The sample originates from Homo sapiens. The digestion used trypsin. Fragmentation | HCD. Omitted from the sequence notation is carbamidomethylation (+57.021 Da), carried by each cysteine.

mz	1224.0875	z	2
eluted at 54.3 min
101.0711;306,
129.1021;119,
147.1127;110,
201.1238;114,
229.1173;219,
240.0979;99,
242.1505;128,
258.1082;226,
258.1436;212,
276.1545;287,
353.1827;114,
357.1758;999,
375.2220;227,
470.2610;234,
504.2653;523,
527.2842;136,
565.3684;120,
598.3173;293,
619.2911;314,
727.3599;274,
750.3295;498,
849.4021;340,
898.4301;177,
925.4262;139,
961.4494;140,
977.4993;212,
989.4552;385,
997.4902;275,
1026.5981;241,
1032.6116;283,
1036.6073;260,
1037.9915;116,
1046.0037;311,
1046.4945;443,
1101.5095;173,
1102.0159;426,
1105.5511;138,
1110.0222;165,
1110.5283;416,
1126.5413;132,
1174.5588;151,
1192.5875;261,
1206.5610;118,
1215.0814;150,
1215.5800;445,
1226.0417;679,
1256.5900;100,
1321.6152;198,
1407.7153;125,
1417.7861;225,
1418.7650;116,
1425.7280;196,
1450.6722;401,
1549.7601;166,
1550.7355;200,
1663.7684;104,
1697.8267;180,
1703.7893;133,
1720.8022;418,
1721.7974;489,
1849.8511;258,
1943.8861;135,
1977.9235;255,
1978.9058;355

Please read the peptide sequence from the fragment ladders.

The precursor m/z of 1224.0875 at charge 2+ translates to a neutral mass of 2446.160 Da.

y series | from C-terminus | start H2O + H+ (19.018):
y1 147.1127: +128.0949 = K
y2 276.1545: +129.0418 = E
y3 375.2220: +99.0675 = V
y4 504.2653: +129.0433 = E
y5 619.2911: +115.0258 = D
y6 750.3295: +131.0384 = M
y7 849.4021: +99.0726 = V
y8 977.4993: +128.0972 = K
y9 1105.5511: +128.0518 = Q
y10 1192.5875: +87.0364 = S
y11 1321.6152: +129.0277 = E
y12 1450.6722: +129.0570 = E
y13 1549.7601: +99.0879 = V
y? 1849.8511: +300.0910 = a gap, left open
y? 1977.9235: +128.0724 = possibly Q, or A + G
Subtract the last y ion from the whole peptide (MH+): 469.24 = a gap, left open

Start at 1.007 (a proton) and follow the b series from the N-terminus:
b2 229.1173: +228.1100 = possibly D + L/I, or E + V, or M + P
b3 357.1758: +128.0585 = Q
b4 470.2610: +113.0852 = L/I
b5 527.2842: +57.0232 = G
b6 598.3173: +71.0331 = A
b7 727.3599: +129.0426 = E
b9 898.4301: +171.0702 = possibly G + N
b10 997.4902: +99.0601 = V
b11 1126.5413: +129.0511 = E
b? 1697.8267: +571.2854 = a gap, left open
b? 1943.8861: +246.0594 = possibly D + M

The steps fix (228.1100 Da)QLGAE(171.0702 Da)VEESQKVMDEVEK, where a mass stands for residues that they leave open. L is written for L/I.

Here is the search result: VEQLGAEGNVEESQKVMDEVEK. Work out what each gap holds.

228.1100: VE, 228.111 by calculation
171.0702: GN, 171.064 by calculation
Total: 2446.153 Da calculated, 2446.160 Da from the precursor.

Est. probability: 0.99
Fragment matches: y1 +K 147.1127; y2 +E 276.1545; y3 +V 375.2220; y4 +E 504.2653; y5 +D 619.2911; y6 +M 750.3295; y7 +V 849.4021; y8 +K 977.4993; y9 +Q 1105.5511; y10 +S 1192.5875; y11 +E 1321.6152; y12 +E 1450.6722; y13 +V 1549.7601; y14 +N 1663.7684; y15 +G 1720.8022; y16 +E 1849.8511; y16^2 925.4262; y18 +GA 1977.9235; y18^2 989.4552; y19^2 +L 1046.0037; y20^2 +Q 1110.0222; y21^2 +E 1174.5588; b2 +VE 229.1173; b3 +Q 357.1758; b4 +L 470.2610; b5 +G 527.2842; b6 +A 598.3173; b7 +E 727.3599; b9 +GN 898.4301; b10 +V 997.4902; b11 +E 1126.5413; b16 1697.8267; b18 +MD 1943.8861; y1-18 129.1021; y2-18 258.1436; y15-17 1703.7893; y20-17^2 1101.5095; a2 201.1238; parent-18^2 1215.0814; parent-17^2 1215.5800; internal EQ-18 240.0979; internal QL 242.1505; internal EQ 258.1082; Imm-Q 101.0711; y20-17^2 M+1 1102.0159; y20^2 M+1 1110.5283; y15 M+1 1721.7974